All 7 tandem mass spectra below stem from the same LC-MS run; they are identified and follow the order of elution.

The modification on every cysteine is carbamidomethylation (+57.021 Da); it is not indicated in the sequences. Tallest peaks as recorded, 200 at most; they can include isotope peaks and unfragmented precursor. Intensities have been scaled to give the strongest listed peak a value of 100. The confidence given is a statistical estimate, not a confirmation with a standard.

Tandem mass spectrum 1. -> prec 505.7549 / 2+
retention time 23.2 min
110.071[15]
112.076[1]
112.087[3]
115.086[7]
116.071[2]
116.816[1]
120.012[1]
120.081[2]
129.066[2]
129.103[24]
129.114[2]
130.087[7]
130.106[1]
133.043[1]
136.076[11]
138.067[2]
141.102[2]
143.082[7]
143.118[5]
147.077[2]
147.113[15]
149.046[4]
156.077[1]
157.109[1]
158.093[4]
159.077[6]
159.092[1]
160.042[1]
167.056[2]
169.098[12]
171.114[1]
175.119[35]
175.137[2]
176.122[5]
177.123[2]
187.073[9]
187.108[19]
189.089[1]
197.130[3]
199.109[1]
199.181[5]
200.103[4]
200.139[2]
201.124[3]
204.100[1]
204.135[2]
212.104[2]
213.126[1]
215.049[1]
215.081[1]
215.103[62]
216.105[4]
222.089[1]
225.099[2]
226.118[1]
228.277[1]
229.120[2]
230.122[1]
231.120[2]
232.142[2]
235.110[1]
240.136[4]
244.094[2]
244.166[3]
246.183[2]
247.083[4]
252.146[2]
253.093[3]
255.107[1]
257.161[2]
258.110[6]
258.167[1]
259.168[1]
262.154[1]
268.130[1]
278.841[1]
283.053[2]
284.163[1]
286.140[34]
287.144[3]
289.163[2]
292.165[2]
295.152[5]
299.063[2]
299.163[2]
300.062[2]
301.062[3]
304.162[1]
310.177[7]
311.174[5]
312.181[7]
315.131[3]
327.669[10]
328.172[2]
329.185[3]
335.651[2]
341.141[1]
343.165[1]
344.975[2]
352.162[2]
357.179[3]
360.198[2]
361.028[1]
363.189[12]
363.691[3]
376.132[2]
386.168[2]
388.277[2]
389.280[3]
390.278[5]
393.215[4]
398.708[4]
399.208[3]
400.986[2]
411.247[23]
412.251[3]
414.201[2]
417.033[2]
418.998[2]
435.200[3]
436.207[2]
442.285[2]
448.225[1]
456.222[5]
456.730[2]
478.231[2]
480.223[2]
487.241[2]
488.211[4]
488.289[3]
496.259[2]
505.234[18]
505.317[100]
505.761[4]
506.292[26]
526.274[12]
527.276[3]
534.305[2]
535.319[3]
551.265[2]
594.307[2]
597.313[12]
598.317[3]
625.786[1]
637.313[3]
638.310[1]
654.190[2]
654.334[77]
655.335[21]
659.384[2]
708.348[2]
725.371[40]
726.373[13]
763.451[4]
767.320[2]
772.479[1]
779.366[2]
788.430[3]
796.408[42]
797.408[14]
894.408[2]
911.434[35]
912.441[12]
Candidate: VDAAGADVHR - confident
Annotated peaks: H immonium at 110.071 | R-NH3 immonium at 112.087 | int. AA-CO at 115.086 | int. AG at 129.066 | R immonium at 129.114 | int. AA at 143.082 | y1-H2O at 157.109 | y1-NH3 at 158.093 | int. DA-CO at 159.077 | y1 at 175.119 | y1 M+1 at 176.122 | int. DA at 187.073 | a2 at 187.108 | int. AAG at 200.103 | b2 at 215.103 | b2 M+1 at 216.105 | int. GAD at 244.094 | int. DAA at 258.110 | b3-H2O at 268.130 | b3 at 286.140 | b3 M+1 at 287.144 | y2-NH3 at 295.152 | y2 at 312.181 | int. DAAG at 315.131 | y6(2+) at 327.669 | y6(2+) M+1 at 328.172 | a4 at 329.185 | int. GADV at 343.165 | int. DVH at 352.162 | b4 at 357.179 | y7(2+) at 363.189 | y7(2+) M+1 at 363.691 | y8(2+) at 398.708 | y8(2+) M+1 at 399.208 | y3 at 411.247 | y3 M+1 at 412.251 | b5 at 414.201 | y9(2+) at 456.222 | y4 at 526.274 | y4 M+1 at 527.276 | y5 at 597.313 | y5 M+1 at 598.317 | y6 at 654.334 | y6 M+1 at 655.335 | y7-NH3 at 708.348 | y7 at 725.371 | y7 M+1 at 726.373 | y8 at 796.408 | y8 M+1 at 797.408 | y9-NH3 at 894.408 | y9 at 911.434 | y9 M+1 at 912.441

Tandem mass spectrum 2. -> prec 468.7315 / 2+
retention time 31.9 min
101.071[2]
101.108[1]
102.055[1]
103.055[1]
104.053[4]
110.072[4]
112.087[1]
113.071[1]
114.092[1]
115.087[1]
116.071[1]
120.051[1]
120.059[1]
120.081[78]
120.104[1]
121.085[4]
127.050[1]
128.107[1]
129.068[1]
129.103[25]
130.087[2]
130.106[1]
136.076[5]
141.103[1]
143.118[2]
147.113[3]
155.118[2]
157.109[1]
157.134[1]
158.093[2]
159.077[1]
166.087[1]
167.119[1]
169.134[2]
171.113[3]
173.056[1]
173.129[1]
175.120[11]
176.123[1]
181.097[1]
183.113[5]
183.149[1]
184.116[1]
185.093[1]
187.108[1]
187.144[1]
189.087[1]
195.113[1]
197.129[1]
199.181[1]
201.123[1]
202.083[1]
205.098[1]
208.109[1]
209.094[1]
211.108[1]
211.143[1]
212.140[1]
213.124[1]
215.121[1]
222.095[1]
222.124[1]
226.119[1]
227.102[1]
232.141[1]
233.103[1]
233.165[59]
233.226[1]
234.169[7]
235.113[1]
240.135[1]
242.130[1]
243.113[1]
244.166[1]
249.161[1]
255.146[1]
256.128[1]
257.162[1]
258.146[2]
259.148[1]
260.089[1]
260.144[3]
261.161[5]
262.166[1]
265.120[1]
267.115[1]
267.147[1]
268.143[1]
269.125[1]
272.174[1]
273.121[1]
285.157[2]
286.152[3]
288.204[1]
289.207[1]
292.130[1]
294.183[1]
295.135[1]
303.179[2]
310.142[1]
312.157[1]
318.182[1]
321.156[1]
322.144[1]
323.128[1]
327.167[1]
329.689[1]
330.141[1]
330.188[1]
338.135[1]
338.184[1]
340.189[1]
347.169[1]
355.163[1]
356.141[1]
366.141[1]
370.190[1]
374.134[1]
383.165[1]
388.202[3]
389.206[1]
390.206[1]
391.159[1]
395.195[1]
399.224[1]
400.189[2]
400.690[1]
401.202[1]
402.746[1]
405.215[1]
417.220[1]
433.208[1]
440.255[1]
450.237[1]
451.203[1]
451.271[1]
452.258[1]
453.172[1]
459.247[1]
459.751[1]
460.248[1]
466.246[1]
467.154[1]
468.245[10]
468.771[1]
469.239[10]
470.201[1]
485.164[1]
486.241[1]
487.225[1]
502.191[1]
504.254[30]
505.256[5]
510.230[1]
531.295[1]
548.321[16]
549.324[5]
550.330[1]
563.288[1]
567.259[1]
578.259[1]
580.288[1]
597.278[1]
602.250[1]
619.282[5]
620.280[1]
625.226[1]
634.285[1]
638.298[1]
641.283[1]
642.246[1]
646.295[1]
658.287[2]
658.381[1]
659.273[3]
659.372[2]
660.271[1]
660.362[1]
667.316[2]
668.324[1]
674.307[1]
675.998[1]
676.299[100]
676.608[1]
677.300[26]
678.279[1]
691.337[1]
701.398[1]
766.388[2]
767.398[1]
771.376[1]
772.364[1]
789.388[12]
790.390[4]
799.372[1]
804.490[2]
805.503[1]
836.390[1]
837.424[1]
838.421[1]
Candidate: FIGDSNQR - confident
Annotated peaks: Q immonium at 101.071 | R-NH3 immonium at 112.087 | F immonium at 120.081 | F immonium M+1 at 121.085 | int. IG-CO at 143.118 | y1-H2O at 157.109 | y1-NH3 at 158.093 | int. IG at 171.113 | int. GD at 173.056 | y1 at 175.120 | y1 M+1 at 176.123 | int. SN at 202.083 | a2 at 233.165 | a2 M+1 at 234.169 | int. GDS at 260.089 | b2 at 261.161 | b2 M+1 at 262.166 | y2-NH3 at 286.152 | y2 at 303.179 | y5(2+) at 310.142 | b3 at 318.182 | y6-NH3(2+) at 330.141 | int. GDSN at 374.134 | y7(2+) at 395.195 | a4 at 405.215 | y3 at 417.220 | b4 at 433.208 | y4-H2O at 486.241 | y4-NH3 at 487.225 | y4 at 504.254 | y4 M+1 at 505.256 | y5-NH3 at 602.250 | y5 at 619.282 | y5 M+1 at 620.280 | b6 at 634.285 | y6-H2O at 658.287 | y6-NH3 at 659.273 | y6-NH3 M+1 at 660.271 | y6 at 676.299 | y6 M+1 at 677.300 | y7-H2O at 771.376 | y7-NH3 at 772.364 | y7 at 789.388 | y7 M+1 at 790.390

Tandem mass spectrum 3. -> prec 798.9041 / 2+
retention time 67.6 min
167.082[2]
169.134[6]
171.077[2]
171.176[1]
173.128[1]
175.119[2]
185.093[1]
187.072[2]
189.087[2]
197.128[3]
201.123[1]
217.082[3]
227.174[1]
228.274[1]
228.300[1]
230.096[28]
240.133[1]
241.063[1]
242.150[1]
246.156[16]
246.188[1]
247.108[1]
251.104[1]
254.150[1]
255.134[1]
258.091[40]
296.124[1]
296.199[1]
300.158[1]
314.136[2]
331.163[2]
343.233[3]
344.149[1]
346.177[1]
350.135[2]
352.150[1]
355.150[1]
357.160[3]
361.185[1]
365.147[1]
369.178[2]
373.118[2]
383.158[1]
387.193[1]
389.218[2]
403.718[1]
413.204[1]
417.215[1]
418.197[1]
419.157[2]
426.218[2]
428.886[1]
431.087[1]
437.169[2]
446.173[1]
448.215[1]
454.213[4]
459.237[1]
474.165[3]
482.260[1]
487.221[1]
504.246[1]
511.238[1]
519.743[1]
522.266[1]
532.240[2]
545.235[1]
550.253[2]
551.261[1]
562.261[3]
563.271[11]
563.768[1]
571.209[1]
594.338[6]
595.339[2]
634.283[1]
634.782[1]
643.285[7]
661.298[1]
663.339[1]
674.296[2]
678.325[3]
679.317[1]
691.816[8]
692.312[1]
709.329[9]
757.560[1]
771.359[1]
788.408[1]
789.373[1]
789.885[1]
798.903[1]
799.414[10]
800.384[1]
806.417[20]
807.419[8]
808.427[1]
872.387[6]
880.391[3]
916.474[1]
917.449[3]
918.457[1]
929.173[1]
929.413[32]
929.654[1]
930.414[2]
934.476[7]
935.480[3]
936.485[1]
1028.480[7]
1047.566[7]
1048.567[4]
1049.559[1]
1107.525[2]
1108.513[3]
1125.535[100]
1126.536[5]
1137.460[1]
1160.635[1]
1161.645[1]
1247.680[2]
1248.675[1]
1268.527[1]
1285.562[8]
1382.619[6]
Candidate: GEYSLLQPDGSFRK - fairly confident
Annotated peaks: b2 at 187.072 | b3 at 350.135 | y7(2+) at 403.718 | b4-H2O at 419.157 | b4 at 437.169 | b5-H2O at 532.240 | b5 at 550.253 | y5 at 594.338 | y5 M+1 at 595.339 | b6 at 663.339 | y7-H2O at 788.408 | precursor(2+) at 798.903 | y7 at 806.417 | y7 M+1 at 807.419 | y7 M+2 at 808.427 | y8-H2O at 916.474 | y8-NH3 at 917.449 | y8-NH3 M+1 at 918.457 | y8 at 934.476 | y8 M+1 at 935.480 | y8 M+2 at 936.485 | y9 at 1047.566 | y9 M+1 at 1048.567 | y10 at 1160.635 | y10 M+1 at 1161.645 | y11 at 1247.680 | y11 M+1 at 1248.675
Probably mixed in: TDPCPVGYFNSDAR, 2+, precursor 799.85. Ions: y1 at 175.119 | b2 at 217.082 | y2 at 246.156 | b3 at 314.136 | y3 at 361.185 | y4 at 448.215 | b4 at 474.165 | y5 at 562.261 | y6 at 709.329 | y7 at 872.387 | y8 at 929.413 | y9 at 1028.480 | y10 at 1125.535 | y11 at 1285.562 | y12 at 1382.619

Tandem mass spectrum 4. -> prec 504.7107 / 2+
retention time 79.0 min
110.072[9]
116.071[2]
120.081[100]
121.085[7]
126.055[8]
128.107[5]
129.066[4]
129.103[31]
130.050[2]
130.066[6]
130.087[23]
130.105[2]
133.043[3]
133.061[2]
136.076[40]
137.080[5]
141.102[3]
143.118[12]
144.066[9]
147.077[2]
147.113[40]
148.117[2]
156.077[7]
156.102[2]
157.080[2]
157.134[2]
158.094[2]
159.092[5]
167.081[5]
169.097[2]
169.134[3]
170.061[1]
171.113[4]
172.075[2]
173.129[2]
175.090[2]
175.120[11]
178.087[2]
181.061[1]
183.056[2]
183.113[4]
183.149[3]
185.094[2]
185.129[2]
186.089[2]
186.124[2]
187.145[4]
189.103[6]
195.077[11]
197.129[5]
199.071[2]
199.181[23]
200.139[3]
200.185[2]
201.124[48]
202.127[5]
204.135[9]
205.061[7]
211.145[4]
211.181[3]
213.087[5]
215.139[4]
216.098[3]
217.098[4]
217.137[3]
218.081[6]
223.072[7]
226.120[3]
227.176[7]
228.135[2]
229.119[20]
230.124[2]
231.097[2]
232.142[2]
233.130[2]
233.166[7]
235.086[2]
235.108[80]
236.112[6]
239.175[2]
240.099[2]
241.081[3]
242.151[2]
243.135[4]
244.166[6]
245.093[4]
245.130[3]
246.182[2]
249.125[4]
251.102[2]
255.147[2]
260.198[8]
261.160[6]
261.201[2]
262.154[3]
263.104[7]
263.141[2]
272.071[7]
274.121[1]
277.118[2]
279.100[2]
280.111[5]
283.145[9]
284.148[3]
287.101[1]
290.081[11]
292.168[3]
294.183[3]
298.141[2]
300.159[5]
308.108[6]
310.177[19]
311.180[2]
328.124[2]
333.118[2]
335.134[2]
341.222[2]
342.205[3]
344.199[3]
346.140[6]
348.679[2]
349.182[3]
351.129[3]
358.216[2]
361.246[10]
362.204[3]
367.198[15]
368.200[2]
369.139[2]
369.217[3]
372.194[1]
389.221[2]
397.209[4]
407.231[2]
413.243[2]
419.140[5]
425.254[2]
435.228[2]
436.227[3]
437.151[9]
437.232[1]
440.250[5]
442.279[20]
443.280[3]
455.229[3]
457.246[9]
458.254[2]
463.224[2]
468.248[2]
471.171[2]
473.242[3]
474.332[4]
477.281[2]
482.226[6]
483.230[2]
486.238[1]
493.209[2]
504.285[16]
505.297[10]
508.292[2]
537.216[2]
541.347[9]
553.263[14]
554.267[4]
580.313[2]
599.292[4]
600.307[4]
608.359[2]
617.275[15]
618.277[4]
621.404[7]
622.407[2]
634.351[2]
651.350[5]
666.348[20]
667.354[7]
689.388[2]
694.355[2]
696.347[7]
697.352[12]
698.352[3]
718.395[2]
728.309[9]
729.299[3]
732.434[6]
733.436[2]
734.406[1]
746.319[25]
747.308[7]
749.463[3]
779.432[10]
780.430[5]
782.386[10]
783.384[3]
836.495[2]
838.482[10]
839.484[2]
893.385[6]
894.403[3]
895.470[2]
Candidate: DFECFYK - confident
Annotated peaks: F immonium at 120.081 | F immonium M+1 at 121.085 | y1-H2O at 129.103 | y1-NH3 at 130.087 | C(cam) immonium at 133.043 | Y immonium at 136.076 | Y immonium M+1 at 137.080 | y1 at 147.113 | y1 M+1 at 148.117 | a2 at 235.108 | a2 M+1 at 236.112 | b2-H2O at 245.093 | b2 at 263.104 | y2-H2O at 292.168 | y2 at 310.177 | y2 M+1 at 311.180 | int. FEC-H2O at 419.140 | int. FEC at 437.151 | y3 at 457.246 | y3 M+1 at 458.254 | int. CFY at 471.171 | y4 at 617.275 | y4 M+1 at 618.277 | y5-H2O at 728.309 | y5-NH3 at 729.299 | y5 at 746.319 | y6 at 893.385

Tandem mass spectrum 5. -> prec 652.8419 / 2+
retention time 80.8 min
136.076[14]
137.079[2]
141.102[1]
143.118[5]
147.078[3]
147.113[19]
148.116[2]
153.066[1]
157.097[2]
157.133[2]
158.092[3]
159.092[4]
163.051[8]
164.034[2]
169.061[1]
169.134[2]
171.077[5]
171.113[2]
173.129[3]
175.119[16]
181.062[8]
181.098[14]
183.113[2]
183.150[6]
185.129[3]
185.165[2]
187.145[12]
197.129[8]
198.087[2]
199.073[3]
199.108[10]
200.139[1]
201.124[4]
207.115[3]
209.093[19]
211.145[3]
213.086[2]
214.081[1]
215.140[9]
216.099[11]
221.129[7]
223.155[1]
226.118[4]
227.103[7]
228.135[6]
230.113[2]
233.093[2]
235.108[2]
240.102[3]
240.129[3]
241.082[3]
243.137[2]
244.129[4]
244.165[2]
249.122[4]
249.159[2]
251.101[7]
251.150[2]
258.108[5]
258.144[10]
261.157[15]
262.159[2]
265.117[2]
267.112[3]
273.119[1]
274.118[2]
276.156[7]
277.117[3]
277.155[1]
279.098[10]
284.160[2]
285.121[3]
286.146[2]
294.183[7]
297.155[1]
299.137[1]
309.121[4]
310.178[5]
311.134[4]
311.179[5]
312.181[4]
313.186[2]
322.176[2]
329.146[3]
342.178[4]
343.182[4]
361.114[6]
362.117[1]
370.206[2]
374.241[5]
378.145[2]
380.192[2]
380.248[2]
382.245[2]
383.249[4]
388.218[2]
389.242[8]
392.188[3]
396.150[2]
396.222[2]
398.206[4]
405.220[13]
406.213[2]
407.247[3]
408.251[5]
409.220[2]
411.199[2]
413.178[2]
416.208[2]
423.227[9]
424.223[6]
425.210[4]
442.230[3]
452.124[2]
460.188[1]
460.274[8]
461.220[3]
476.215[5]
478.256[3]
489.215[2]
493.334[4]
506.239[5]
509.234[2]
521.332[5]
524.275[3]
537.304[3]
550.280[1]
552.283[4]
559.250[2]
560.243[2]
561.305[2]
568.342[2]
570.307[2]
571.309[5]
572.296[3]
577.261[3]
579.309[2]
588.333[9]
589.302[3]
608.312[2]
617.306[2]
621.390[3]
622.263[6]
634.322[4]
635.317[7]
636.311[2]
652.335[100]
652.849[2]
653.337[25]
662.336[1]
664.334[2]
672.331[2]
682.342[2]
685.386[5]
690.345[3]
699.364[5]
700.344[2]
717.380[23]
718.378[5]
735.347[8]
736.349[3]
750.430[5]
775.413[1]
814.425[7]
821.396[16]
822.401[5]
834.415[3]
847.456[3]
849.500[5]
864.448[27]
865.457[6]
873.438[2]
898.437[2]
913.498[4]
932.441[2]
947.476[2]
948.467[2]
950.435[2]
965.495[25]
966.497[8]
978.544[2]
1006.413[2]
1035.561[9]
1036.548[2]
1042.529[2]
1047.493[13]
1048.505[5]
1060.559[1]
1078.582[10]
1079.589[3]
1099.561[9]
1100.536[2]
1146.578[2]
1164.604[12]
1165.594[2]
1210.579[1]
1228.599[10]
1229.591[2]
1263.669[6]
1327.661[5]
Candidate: EPLTFEQALEK - confident
Annotated peaks: y1 at 147.113 | y1 M+1 at 148.116 | a2 at 199.108 | b2-H2O at 209.093 | b2 at 227.103 | y2-H2O at 258.144 | y2 at 276.156 | int. EQA-H2O at 311.134 | int. QAL at 313.186 | b3-H2O at 322.176 | int. EQA at 329.146 | y3 at 389.242 | b4-H2O at 423.227 | int. EQAL at 442.230 | y4 at 460.274 | int. FEQA at 476.215 | y5-NH3 at 571.309 | y5 at 588.333 | y6-H2O at 699.364 | y6 at 717.380 | y6 M+1 at 718.378 | y7 at 864.448 | y7 M+1 at 865.457 | b8-H2O at 898.437 | y8-NH3 at 948.467 | y8 at 965.495 | y8 M+1 at 966.497 | y9 at 1078.582 | y9 M+1 at 1079.589
Probably mixed in: SQGGTSLVEGEVELM[Oxidation]LHR, 3+, precursor 653.33. Ions: y1 at 175.119 | b2 at 216.099 | b3 at 273.119 | y2 at 312.181 | y4 at 572.296 | y5 at 685.386 | y6 at 814.425 | y7 at 913.498 | y9 at 1099.561 | y10 at 1228.599 | y11 at 1327.661

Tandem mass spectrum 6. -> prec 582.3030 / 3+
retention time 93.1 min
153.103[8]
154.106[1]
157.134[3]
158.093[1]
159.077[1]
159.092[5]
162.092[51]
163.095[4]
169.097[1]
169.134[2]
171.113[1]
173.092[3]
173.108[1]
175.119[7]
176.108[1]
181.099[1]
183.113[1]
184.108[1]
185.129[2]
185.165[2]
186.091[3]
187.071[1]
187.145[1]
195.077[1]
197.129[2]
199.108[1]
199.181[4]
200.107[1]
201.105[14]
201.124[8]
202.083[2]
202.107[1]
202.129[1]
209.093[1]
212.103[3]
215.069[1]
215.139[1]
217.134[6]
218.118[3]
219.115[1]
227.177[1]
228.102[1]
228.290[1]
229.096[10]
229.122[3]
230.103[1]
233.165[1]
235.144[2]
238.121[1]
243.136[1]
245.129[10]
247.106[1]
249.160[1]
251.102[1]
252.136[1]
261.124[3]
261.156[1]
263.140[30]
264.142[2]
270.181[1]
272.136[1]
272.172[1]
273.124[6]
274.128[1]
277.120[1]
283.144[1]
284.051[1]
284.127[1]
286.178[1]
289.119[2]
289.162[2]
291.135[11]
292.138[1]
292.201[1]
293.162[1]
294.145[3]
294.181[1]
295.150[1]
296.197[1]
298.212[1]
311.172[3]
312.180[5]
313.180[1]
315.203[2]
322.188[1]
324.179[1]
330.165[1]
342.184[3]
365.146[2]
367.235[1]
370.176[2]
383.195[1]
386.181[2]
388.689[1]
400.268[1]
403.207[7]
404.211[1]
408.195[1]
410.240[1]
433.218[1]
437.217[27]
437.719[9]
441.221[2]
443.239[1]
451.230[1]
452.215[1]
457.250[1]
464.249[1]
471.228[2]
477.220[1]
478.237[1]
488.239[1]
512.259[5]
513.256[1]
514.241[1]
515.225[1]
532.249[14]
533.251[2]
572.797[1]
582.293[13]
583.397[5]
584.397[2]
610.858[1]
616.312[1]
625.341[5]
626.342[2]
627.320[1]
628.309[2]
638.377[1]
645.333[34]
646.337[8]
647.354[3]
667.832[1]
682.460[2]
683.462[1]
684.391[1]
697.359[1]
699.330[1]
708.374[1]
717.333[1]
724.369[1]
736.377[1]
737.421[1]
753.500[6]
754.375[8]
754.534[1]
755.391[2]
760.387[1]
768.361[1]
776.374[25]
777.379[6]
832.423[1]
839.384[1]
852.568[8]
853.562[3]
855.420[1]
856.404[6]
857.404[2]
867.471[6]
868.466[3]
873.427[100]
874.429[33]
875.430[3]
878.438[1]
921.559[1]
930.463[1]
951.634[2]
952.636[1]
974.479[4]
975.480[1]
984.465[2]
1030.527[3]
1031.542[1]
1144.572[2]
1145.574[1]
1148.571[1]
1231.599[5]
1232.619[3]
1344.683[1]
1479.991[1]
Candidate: VETALSNYLELAEHR - fairly confident
Annotated peaks: y1-NH3 at 158.093 | y1 at 175.119 | a2 at 201.124 | a2 M+1 at 202.129 | b2 at 229.122 | y2 at 312.180 | y2 M+1 at 313.180 | b3 at 330.165 | b4-H2O at 383.195 | y3 at 441.221 | y4 at 512.259 | y9(2+) at 572.797 | y10(2+) at 616.312 | y5 at 625.341 | y5 M+1 at 626.342 | b7-H2O at 697.359 | y12(2+) at 708.374 | y6-H2O at 736.377 | y6 at 754.375 | y7 at 867.471 | b8 at 878.438 | b9-NH3 at 974.479 | b9-NH3 M+1 at 975.480 | y8 at 1030.527 | y9 at 1144.572 | y9 M+1 at 1145.574 | y10 at 1231.599 | y11 at 1344.683

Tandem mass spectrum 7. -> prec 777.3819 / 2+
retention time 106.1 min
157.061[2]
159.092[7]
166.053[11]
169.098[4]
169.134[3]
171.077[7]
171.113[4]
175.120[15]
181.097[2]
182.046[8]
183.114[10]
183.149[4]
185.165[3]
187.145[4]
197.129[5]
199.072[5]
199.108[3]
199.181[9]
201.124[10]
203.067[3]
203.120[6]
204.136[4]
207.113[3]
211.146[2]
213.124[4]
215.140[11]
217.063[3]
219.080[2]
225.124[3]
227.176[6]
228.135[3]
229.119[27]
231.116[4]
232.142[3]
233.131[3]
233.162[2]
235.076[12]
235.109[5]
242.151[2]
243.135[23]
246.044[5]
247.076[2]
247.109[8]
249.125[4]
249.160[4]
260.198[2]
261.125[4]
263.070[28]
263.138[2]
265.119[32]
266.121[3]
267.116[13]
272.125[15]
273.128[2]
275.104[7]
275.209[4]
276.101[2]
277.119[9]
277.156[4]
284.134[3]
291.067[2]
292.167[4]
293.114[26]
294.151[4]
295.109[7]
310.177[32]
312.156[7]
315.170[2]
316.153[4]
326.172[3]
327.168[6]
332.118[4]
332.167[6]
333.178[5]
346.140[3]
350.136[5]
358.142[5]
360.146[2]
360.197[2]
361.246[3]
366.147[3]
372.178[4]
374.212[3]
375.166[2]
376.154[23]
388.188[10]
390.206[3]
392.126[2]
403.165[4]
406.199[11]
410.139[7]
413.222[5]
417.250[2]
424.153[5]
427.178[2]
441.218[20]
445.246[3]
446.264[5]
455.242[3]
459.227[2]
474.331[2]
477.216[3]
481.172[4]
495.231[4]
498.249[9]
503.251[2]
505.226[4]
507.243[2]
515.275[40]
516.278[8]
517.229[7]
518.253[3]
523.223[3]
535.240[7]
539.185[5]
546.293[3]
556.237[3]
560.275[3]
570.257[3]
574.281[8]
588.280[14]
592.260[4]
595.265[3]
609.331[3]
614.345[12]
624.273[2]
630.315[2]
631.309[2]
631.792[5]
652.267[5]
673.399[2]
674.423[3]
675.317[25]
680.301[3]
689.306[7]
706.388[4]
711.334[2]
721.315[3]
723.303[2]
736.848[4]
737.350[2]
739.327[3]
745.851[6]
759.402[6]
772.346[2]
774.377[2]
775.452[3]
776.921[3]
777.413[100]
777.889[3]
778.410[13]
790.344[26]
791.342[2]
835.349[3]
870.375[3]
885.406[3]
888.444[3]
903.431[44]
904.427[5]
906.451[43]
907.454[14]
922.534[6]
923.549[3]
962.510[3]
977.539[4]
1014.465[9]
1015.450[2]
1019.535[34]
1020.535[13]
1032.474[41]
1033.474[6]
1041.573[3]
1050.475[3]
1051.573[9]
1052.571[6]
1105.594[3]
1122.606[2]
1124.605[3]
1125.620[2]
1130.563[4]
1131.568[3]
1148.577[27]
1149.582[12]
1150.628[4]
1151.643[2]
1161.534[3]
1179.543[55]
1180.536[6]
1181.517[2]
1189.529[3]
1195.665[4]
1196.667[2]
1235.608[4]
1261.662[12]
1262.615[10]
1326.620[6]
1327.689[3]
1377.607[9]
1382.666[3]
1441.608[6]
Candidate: EYLEIEYVPWGR - fairly confident
Annotated peaks: W immonium at 159.092 | y1 at 175.120 | y2 at 232.142 | a2 at 265.119 | a2 M+1 at 266.121 | b2-H2O at 275.104 | b2 at 293.114 | int. EIE at 372.178 | b3-H2O at 388.188 | b3 at 406.199 | y4-NH3 at 498.249 | y4 at 515.275 | y4 M+1 at 516.278 | b4-H2O at 517.229 | b4 at 535.240 | y5 at 614.345 | b5-H2O at 630.315 | y7-H2O at 888.444 | y7 at 906.451 | y7 M+1 at 907.454 | y8 at 1019.535 | y8 M+1 at 1020.535 | y9-H2O at 1130.563 | y9-H2O M+1 at 1131.568 | y9 at 1148.577 | y9 M+1 at 1149.582 | y10 at 1261.662
Probably mixed in: LDM[Oxidation]FELDSFMYK, 2+, precursor 777.85. Ions: b2 at 229.119 | y2 at 310.177 | b3 at 376.154 | y3 at 441.218 | b4 at 523.223 | b5 at 652.267 | y5 at 675.317 | y6 at 790.344 | y7 at 903.431 | y8 at 1032.474 | y9 at 1179.543 | y11 at 1441.608

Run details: The sample comes from Bombyx mori. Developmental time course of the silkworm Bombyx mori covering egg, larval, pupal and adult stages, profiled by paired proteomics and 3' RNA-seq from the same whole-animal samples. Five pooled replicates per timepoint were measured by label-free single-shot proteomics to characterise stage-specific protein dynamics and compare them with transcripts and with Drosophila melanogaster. Sample details: material: whole animal; time: pupa, day 3 post-pupation; stage: pupa. Digestion: trypsin. Instrument: Orbitrap Exploris 480, HCD.